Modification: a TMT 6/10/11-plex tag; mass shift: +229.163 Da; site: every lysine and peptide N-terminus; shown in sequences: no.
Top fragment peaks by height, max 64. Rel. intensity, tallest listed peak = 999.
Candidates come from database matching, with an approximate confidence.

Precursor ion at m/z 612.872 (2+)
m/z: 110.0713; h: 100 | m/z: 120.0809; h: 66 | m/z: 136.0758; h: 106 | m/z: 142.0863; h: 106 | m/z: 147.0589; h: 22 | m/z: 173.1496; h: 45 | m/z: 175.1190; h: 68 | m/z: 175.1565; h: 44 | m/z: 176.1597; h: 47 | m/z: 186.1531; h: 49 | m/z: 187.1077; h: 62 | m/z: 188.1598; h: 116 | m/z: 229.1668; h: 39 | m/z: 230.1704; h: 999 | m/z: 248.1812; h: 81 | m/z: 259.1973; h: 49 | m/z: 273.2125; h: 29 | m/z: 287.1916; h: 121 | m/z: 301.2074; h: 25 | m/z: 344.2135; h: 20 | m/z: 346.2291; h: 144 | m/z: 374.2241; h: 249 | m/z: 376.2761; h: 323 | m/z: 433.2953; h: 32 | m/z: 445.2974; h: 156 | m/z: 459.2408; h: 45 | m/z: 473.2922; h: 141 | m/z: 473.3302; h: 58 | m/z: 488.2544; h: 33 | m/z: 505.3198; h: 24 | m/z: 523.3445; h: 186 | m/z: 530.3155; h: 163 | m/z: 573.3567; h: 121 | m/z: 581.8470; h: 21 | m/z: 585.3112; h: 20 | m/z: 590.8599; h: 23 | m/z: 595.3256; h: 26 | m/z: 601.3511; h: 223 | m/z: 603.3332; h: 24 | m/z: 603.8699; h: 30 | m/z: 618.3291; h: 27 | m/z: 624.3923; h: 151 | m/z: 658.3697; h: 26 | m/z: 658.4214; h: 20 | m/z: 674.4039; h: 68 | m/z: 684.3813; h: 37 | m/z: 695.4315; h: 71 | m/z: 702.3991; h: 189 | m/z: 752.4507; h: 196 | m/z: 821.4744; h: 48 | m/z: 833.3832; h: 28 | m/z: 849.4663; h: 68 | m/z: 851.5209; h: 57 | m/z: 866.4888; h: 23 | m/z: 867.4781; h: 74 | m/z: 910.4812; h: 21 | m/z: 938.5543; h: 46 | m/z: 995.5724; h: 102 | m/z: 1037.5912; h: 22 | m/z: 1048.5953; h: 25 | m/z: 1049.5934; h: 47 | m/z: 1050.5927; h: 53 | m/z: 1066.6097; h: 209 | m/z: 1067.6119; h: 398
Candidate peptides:
#1 GSVGATFK - 99%
Modifications: only the fixed ones | Chemical formula: C50[13C]8H95N11[15N]2O15 | Share of listed intensity explained: 63% | Source protein: Retroelement silencing factor 1 (RESF1, Q9HCM1) | Residues: 1399-1406 | Protein's organism: Homo sapiens | Observed mass: 1223.729 Da
Fragment matches: {"imm. F": 120.0809, "SV internal": 187.1077, "tag ion": 230.1704, "a1": 259.1973, "b1": 287.1916, "a2": 346.2291, "b2": 374.2241, "y1": 376.2761, "a3": 445.2974, "b3": 473.2922, "y2": 523.3445, "b4": 530.3155, "a5": 573.3567, "b5": 601.3511, "prec-H2O^2": 603.8699, "y3": 624.3923, "a6": 674.4039, "y4": 695.4315, "b6": 702.3991, "y5": 752.4507, "a7": 821.4744, "b7": 849.4663, "y6": 851.5209, "y7": 938.5543}

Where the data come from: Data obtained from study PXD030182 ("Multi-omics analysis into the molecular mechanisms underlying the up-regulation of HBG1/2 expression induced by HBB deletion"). This sample is of Homo sapiens origin. Enzymatic digestion was performed using trypsin. The mass spectrometer used was LTQ Orbitrap, with HCD as the fragmentation method.